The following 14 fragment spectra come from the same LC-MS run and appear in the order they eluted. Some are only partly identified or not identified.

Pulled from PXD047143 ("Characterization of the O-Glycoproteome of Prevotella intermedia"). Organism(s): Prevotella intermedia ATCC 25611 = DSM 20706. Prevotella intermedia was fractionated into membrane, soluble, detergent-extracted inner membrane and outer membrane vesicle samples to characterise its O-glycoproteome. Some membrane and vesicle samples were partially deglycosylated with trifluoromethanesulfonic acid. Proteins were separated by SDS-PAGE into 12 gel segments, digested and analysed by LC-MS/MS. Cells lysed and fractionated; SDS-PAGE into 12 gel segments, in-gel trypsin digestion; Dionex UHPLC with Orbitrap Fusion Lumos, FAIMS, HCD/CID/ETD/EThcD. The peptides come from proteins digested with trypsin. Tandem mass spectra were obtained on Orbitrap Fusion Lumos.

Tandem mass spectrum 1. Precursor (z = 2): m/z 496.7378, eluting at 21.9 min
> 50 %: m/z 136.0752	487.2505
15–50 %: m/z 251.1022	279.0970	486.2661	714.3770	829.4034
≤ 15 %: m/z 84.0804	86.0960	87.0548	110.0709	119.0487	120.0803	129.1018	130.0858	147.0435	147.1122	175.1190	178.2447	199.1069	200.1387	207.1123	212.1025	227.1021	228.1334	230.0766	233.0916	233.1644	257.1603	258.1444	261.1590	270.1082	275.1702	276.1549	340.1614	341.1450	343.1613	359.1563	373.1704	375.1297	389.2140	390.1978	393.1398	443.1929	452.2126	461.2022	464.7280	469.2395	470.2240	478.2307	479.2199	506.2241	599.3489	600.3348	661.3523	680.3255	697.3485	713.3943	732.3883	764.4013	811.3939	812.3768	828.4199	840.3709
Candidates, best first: {"YDNLPN[+0.9840]QK": "medium", "YDNLPNQ[+0.9840]K": "very low"}
The doubt is over which residue is modified.
Neutral mass: 991.461 Da
Identified fragments, assuming the first: {"Imm-K-NH3": 84.0804, "Imm-L/I": 86.0960, "Imm-N": 87.0548, "y1-H2O": 129.1018, "y1-NH3": 130.0858, "Imm-Y": 136.0752, "y1": 147.1122, "int NL-CO": 200.1387, "int NL": 228.1334, "int DN": 230.0766, "a2": 251.1022, "y2-H2O": 257.1603, "y2-NH3": 258.1444, "y2": 275.1702, "b2": 279.0970, "int PN[+0.9840]Q": 341.1450, "int DNL": 343.1613, "y3-NH3": 373.1704, "b3-H2O": 375.1297, "y3": 390.1978, "b3": 393.1398, "y4-H2O": 469.2395, "y4-NH3": 470.2240, "a4": 478.2307, "y4": 487.2505, "b4": 506.2241, "y5": 600.3348, "y6-NH3": 697.3485, "y6": 714.3770, "y7-H2O": 811.3939, "y7-NH3": 812.3768, "y7": 829.4034}

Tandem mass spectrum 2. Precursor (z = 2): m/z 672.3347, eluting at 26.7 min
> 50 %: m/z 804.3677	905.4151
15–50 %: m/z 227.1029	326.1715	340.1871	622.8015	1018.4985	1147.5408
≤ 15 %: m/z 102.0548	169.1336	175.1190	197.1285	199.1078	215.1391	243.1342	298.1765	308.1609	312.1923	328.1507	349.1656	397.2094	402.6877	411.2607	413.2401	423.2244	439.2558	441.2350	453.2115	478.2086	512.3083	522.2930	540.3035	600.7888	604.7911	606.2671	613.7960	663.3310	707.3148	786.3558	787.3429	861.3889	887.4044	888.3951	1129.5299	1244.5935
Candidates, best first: {"[+26.0157]-IGEIEAWTDGAR": "very low"}
Neutral mass: 1342.655 Da
Identified fragments: {"Imm-E": 102.0548, "a2": 169.1336, "y1": 175.1190, "b2": 197.1285, "a3": 298.1765, "b3-H2O": 308.1609, "b3": 326.1715, "a4": 411.2607, "b4": 439.2558, "y8²⁺": 453.2115, "precursor-H2O²⁺": 663.3310, "y8-H2O": 887.4044, "y8-NH3": 888.3951, "y8": 905.4151, "y9": 1018.4985, "y10-H2O": 1129.5299, "y10": 1147.5408}

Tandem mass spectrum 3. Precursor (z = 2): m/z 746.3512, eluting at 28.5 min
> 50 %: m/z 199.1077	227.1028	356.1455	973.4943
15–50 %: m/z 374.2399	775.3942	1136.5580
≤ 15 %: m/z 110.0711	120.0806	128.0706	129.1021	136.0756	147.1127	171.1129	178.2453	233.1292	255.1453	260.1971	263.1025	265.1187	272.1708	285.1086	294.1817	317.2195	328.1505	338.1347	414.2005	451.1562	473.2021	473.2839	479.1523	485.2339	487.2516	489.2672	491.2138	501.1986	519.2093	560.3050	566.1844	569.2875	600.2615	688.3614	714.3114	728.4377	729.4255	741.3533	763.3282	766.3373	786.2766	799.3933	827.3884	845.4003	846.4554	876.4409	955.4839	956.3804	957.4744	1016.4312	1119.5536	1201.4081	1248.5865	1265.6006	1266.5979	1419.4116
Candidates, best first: {"[+26.0157]-AEEYPTSQADGGLK": "medium"}
Neutral mass: 1490.688 Da
Identified fragments: {"y1-H2O": 129.1021, "Imm-Y": 136.0756, "y1": 147.1127, "int GL": 171.1129, "a2": 199.1077, "b2": 227.1028, "y2": 260.1971, "y3": 317.2195, "a3": 328.1505, "b3-H2O": 338.1347, "b3": 356.1455, "y4": 374.2399, "int PTSQ": 414.2005, "int PTSQA": 485.2339, "y10²⁺": 487.2516, "y5": 489.2672, "a4": 491.2138, "b4-H2O": 501.1986, "b4": 519.2093, "y6": 560.3050, "int PTSQAD": 600.2615, "y7": 688.3614, "y8": 775.3942, "y9": 876.4409, "y10-H2O": 955.4839, "y10": 973.4943, "y11": 1136.5580, "y12": 1265.6006}

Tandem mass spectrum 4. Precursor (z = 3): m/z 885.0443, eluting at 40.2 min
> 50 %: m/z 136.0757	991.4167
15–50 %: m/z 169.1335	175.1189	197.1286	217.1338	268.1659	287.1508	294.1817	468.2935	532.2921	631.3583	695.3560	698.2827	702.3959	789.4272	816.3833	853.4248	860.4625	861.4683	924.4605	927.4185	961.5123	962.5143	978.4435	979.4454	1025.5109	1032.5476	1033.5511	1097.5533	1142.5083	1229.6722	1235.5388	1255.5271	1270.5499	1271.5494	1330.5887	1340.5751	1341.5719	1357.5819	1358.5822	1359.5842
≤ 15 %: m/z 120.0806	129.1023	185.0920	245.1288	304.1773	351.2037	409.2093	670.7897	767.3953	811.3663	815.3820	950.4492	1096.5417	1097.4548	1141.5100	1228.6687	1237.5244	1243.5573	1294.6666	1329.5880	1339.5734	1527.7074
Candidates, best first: {"IDRNETM[+15.9949]DPFYGTGNDIC[+71.0371]DDFK": "low"}
Neutral mass: 2652.111 Da
Identified fragments: {"Imm-F": 120.0806, "y1-H2O": 129.1023, "Imm-Y": 136.0757, "y2": 294.1817, "y3": 409.2093, "y5": 698.2827, "y6": 811.3663, "b8-CH4SO": 927.4185, "b8": 991.4167, "y9": 1097.4548, "b10": 1235.5388, "y11-H2O": 1237.5244, "y11": 1255.5271}

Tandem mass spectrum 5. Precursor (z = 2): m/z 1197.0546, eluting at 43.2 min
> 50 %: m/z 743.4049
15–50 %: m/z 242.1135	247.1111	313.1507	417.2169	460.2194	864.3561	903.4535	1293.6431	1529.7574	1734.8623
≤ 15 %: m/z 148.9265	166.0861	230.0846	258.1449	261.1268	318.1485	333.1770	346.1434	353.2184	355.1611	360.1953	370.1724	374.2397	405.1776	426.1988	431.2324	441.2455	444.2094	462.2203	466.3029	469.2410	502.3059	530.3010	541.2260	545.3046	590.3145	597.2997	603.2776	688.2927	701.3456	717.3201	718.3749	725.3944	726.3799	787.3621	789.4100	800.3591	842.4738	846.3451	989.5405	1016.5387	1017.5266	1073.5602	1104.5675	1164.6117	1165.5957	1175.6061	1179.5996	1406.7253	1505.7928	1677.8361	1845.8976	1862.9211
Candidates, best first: {"SGVT[-18.0106]FENM[+15.9949]PQEADFVPTGNVQK": "very low", "S[-18.0106]GVTFENM[+15.9949]PQEADFVPTGNVQK": "very low", "SGVTFE[-18.0106]NM[+15.9949]PQEADFVPTGNVQK": "very low"}
The doubt is over which residue is modified.
Neutral mass: 2392.095 Da
Identified fragments, assuming the first: {"y2-NH3": 258.1449, "int PQE": 355.1611, "int PTGN": 370.1724, "y3": 374.2397, "int PQEA": 426.1988, "int PTGNV": 469.2410, "int PQEAD": 541.2260, "y5": 545.3046, "int PTGNVQ": 597.2997, "b6": 603.2776, "int PQEADF": 688.2927, "b7": 717.3201, "y7-H2O": 725.3944, "y7-NH3": 726.3799, "y7": 743.4049, "b8-CH4SO": 800.3591, "y8": 842.4738, "b8-H2O": 846.3451, "b8": 864.3561, "y9": 989.5405, "y10": 1104.5675, "y11": 1175.6061, "y14": 1529.7574}

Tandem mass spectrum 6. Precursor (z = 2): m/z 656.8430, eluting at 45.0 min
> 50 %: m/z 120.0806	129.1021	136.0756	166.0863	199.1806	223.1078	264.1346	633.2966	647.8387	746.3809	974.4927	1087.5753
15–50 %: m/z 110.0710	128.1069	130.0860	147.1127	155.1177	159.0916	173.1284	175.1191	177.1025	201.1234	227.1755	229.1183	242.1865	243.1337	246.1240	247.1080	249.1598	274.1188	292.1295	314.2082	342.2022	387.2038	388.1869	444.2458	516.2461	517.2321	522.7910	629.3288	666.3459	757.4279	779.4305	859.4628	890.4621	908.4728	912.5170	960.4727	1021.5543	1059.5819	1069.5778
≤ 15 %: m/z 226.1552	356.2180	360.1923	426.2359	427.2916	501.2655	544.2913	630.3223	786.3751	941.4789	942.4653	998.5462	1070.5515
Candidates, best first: {"QYIELKN[+0.9840]SIGF": "high"}
Formula: C61H93N13O19 | Neutral mass: 1311.671 Da | Residues whose order the peaks leave open: Q1-Y2, K6-N7, S8-I9
Identified fragments: {"Imm-F": 120.0806, "Imm-Y": 136.0756, "y1": 166.0863, "int SI-CO": 173.1284, "int SI": 201.1234, "y2": 223.1078, "int LK": 242.1865, "int IE": 243.1337, "a2": 264.1346, "b2-H2O": 274.1188, "b2": 292.1295, "int IEL": 356.2180, "b3-H2O": 387.2038, "b3-NH3": 388.1869, "int LKN[+0.9840]S": 444.2458, "b4-H2O": 516.2461, "b4-NH3": 517.2321, "b5-H2O": 629.3288, "precursor-H2O²⁺": 647.8387, "y6": 666.3459, "b6-H2O": 757.4279, "y7": 779.4305, "b7": 890.4621, "y8": 908.4728, "b8-NH3": 960.4727, "y9": 1021.5543}

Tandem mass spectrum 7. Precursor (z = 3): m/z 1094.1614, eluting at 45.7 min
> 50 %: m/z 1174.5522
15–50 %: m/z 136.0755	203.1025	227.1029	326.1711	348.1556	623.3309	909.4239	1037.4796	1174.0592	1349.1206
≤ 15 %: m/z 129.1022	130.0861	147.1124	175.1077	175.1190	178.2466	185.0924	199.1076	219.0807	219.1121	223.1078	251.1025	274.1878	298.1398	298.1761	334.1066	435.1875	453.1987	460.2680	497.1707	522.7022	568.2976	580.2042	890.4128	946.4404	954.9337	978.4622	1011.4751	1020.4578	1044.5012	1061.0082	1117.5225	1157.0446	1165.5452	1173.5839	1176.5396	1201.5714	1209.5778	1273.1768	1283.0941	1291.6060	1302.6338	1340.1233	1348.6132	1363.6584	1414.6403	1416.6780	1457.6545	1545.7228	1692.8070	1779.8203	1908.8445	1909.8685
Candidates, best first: {"TTYSMDYAPEVLESFENKHQGNDYWVR at M+1": "high"}
Formula: C146H207N37O48S | From protein: NADPH-dependent 7-cyano-7-deazaguanine reductase (queF, A0A0H5B2C2) | Neutral mass: 3279.462 Da (M+1 peak) | Residues whose order the peaks leave open: D6-Y7, P9-E10, S14-F15, K18-H19, G21-D23
Identified fragments: {"Imm-Y": 136.0755, "a2": 175.1077, "y1": 175.1190, "b2-H2O": 185.0924, "int PE-CO": 199.1076, "b2": 203.1025, "int SM": 219.0807, "int YS-CO": 223.1078, "int PE": 227.1029, "int YS": 251.1025, "y2": 274.1878, "int APE": 298.1398, "int PEV": 326.1711, "int SMD": 334.1066, "b3-H2O": 348.1556, "b4-H2O": 435.1875, "b4": 453.1987, "y3": 460.2680, "int YSMD": 497.1707, "int PEVLE": 568.2976, "y4": 623.3309, "y14²⁺": 890.4128, "y7": 909.4239, "y15²⁺": 954.9337, "y16²⁺": 1011.4751, "y8-NH3": 1020.4578, "y8": 1037.4796, "y17²⁺": 1061.0082, "y19-NH3²⁺": 1165.5452, "y19²⁺": 1174.0592, "y19²⁺ M+1": 1174.5522, "y20²⁺": 1209.5778, "y10": 1302.6338, "y22²⁺": 1348.6132, "y22²⁺ M+1": 1349.1206, "y11": 1416.6780, "y24²⁺": 1457.6545, "y12": 1545.7228, "y14": 1779.8203}

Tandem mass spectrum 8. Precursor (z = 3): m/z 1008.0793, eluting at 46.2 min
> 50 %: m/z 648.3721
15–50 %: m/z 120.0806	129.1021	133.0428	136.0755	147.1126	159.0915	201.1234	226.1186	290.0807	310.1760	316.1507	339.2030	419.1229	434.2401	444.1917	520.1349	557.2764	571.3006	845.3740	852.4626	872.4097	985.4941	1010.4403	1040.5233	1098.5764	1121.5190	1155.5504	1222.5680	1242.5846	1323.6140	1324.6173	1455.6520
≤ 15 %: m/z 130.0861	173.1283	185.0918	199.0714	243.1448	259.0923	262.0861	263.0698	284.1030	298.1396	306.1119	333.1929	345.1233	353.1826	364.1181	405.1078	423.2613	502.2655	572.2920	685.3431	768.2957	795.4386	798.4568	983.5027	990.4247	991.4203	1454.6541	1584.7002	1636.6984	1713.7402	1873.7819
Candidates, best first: {"VTDMSSM[+15.9949]FSFC[+57.0215]EEMTTIYC[+57.0215]NHTWK at M+1": "medium", "VTDM[+15.9949]SSMFSFC[+57.0215]EEMTTIYC[+57.0215]NHTWK at M+1": "very low"}
The doubt is over which residue is modified.
Neutral mass: 3021.216 Da (M+1 peak)
Identified fragments, assuming the first: {"Imm-F": 120.0806, "y1-H2O": 129.1021, "y1-NH3": 130.0861, "Imm-C(cam)": 133.0428, "Imm-Y": 136.0755, "y1": 147.1126, "Imm-W": 159.0915, "a2": 173.1283, "b2": 201.1234, "b3-H2O": 298.1396, "int MSS": 306.1119, "b3": 316.1507, "y2": 333.1929, "int C[+57.0215]EE": 419.1229, "y3": 434.2401, "y4": 571.3006, "y5": 685.3431, "b7": 768.2957, "y6": 845.3740, "y7-H2O": 990.4247, "y7-H2O M+1": 991.4203, "y8": 1121.5190, "y9": 1222.5680, "y10": 1323.6140, "y10 M+1": 1324.6173, "y11": 1454.6541, "y11 M+1": 1455.6520}

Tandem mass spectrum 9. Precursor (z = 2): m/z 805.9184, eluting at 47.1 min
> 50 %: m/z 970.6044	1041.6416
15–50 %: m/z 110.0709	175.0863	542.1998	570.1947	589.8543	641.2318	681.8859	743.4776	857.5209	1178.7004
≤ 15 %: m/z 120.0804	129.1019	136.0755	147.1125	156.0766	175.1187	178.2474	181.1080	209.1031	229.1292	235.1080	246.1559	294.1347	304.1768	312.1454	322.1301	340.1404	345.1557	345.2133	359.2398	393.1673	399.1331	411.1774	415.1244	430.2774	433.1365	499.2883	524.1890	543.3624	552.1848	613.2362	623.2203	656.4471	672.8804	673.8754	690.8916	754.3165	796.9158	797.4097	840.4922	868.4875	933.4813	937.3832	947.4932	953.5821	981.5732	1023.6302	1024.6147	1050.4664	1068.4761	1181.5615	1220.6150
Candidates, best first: {"DDW[+15.9949]HALNSLIALAR": "fairly high"}
Formula: C71H111N21O22 | Neutral mass: 1609.822 Da | Residues whose order the peaks leave open: none
Identified fragments: {"Imm-H": 110.0709, "y1": 175.1187, "int HA-CO": 181.1080, "int HA": 209.1031, "y2-NH3": 229.1292, "y2": 246.1559, "int W[+15.9949]H-CO": 312.1454, "int W[+15.9949]H": 340.1404, "y3": 359.2398, "int W[+15.9949]HA": 411.1774, "b3-H2O": 415.1244, "y4": 430.2774, "b3": 433.1365, "a4": 542.1998, "y5": 543.3624, "b4-H2O": 552.1848, "b4": 570.1947, "y11²⁺": 589.8543, "a5": 613.2362, "b5-H2O": 623.2203, "b5": 641.2318, "y6": 656.4471, "y12-H2O²⁺": 681.8859, "y12²⁺": 690.8916, "y7": 743.4776, "b6": 754.3165, "precursor-H2O²⁺": 796.9158, "precursor-NH3²⁺": 797.4097, "y8-NH3": 840.4922, "y8": 857.5209, "b8-H2O": 937.3832, "y9-NH3": 953.5821, "y9": 970.6044, "y10-H2O": 1023.6302, "y10-NH3": 1024.6147, "y10": 1041.6416, "b9-H2O": 1050.4664, "b9": 1068.4761, "y11": 1178.7004, "b10": 1181.5615}

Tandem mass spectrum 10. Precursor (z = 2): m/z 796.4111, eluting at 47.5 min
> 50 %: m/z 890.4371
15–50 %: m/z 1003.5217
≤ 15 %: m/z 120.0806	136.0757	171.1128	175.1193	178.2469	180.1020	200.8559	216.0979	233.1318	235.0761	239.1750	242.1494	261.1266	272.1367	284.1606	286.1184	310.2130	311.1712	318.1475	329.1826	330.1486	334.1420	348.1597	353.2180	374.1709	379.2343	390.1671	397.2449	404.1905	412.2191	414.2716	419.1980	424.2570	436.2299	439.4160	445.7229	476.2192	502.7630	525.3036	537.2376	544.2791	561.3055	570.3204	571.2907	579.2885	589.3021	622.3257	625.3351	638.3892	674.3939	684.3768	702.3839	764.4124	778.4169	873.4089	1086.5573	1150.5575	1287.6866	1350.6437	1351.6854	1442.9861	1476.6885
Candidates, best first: {"LGASLM[+15.9949]IPVDE[+14.0157]FNR": "fairly high"}
Formula: C70H114N18O22S | Neutral mass: 1590.808 Da | Residues whose order the peaks leave open: L1-G2, P8-D10, F12-N13
Identified fragments: {"Imm-F": 120.0806, "b2": 171.1128, "y1": 175.1193, "int GAS": 216.0979, "int LM[+15.9949]-CO": 233.1318, "b3": 242.1494, "int LM[+15.9949]": 261.1266, "y2-NH3": 272.1367, "int IPV": 310.2130, "b4-H2O": 311.1712, "b4": 329.1826, "int SLM[+15.9949]-H2O": 330.1486, "int SLM[+15.9949]": 348.1597, "int ASLM[+15.9949]": 419.1980, "b5-H2O": 424.2570, "y3": 436.2299, "y7²⁺": 445.7229, "b6-CH4SO": 525.3036, "a6": 561.3055, "b6-H2O": 571.2907, "y4": 579.2885, "b6": 589.3021, "b7-CH4SO": 638.3892, "a7": 674.3939, "b7-H2O": 684.3768, "b7": 702.3839, "precursor-CH4SO²⁺": 764.4124, "y7-NH3": 873.4089, "y7": 890.4371, "y8": 1003.5217, "y9-CH4SO": 1086.5573, "y9": 1150.5575}

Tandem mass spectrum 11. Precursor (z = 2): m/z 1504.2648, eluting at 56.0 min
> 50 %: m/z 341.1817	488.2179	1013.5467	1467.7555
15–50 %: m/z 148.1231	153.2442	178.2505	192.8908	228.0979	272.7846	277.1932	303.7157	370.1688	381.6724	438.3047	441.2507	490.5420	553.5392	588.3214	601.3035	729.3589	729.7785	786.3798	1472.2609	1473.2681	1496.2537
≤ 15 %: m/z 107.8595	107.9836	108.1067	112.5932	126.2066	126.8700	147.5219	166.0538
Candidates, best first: {"[+26.0157]-SNLM[+15.9949]LQGVIDNANKPIEDPTVQFFFK": "low"}
Neutral mass: 3006.515 Da
Identified fragments: {"b2": 228.0979, "b3": 341.1817, "y3": 441.2507, "b4": 488.2179, "y4": 588.3214, "b5": 601.3035, "b6": 729.3589, "b7": 786.3798, "y8": 1013.5467, "y12": 1467.7555, "precursor-CH4SO²⁺": 1472.2609}

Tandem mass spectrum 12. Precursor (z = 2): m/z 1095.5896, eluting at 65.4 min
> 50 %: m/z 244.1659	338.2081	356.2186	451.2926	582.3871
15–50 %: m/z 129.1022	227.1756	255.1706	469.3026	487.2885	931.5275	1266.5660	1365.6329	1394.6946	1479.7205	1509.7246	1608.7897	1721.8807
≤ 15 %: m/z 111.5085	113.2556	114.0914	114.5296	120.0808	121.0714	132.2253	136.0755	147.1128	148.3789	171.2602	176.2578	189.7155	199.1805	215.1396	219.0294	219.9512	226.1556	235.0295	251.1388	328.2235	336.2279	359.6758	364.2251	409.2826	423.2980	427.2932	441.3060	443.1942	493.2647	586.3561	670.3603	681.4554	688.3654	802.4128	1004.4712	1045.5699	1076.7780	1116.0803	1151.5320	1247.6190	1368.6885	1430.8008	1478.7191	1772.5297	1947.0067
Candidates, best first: {"[+42.0106]-VLTILVDFSDNPFTVKDPK": "fairly high"}
Formula: C102H160N22O31 | Neutral mass: 2189.165 Da | Residues whose order the peaks leave open: V1-L2, S9-D10, P12-T14, K16-D17
Identified fragments: {"a1": 114.0914, "Imm-F": 120.0808, "y1-H2O": 129.1022, "y1": 147.1128, "int LT": 215.1396, "y2-H2O": 226.1556, "a2": 227.1756, "y2": 244.1659, "b2": 255.1706, "a3": 328.2235, "b3-H2O": 338.2081, "b3": 356.2186, "int TILV": 427.2932, "a4": 441.3060, "b4-H2O": 451.2926, "b4": 469.3026, "y4": 487.2885, "b5": 582.3871, "y5": 586.3561, "b6": 681.4554, "int PFTVKD": 688.3654, "y8": 931.5275, "y9": 1045.5699, "y11": 1247.6190, "y12": 1394.6946, "y13": 1509.7246, "y14": 1608.7897, "y15": 1721.8807, "b17": 1947.0067}

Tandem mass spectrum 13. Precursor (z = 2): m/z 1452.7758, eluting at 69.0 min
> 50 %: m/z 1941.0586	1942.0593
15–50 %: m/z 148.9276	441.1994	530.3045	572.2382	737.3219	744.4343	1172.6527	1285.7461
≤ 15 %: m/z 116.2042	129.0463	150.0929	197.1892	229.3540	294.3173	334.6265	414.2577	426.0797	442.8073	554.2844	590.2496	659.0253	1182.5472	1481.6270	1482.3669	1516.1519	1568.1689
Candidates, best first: {"IDETIMFLPLTQSEISEIVTLQLNR at M+1": "low"}
Neutral mass: 2903.537 Da (M+1 peak)
Identified fragments: {"b4-H2O": 441.1994, "y4": 530.3045, "b5-H2O": 554.2844, "y6": 744.4343, "y10": 1172.6527, "y11": 1285.7461, "y17": 1941.0586, "y17 M+1": 1942.0593}

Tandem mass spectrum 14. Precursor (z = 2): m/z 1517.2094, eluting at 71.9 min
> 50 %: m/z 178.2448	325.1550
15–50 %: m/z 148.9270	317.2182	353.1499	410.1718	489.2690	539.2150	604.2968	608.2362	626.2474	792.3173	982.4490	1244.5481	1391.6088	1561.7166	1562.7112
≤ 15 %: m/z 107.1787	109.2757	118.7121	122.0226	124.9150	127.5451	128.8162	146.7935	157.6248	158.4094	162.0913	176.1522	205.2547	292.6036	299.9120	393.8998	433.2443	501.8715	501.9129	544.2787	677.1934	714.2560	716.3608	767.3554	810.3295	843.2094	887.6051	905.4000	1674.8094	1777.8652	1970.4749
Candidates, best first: {"[+26.0157]-YYGESPSLYTATLGLFFDNTYDGDGLK": "fairly high"}
Neutral mass: 3032.404 Da | Residues whose order the peaks leave open: Y1-Y2, P6-S7, L8-T12, G14-L15, F17-D18, N19-T20, G23-D24, G25-K27
Identified fragments: {"a1": 162.0913, "y3": 317.2182, "a2": 325.1550, "b2": 353.1499, "b3": 410.1718, "y5": 489.2690, "b4": 539.2150, "y6": 604.2968, "b5-H2O": 608.2362, "b5": 626.2474, "y7": 767.3554, "b7-H2O": 792.3173, "b7": 810.3295, "b8-H2O": 905.4000, "y9": 982.4490, "y11": 1244.5481, "y12": 1391.6088, "y14": 1561.7166, "y14 M+1": 1562.7112, "y15": 1674.8094}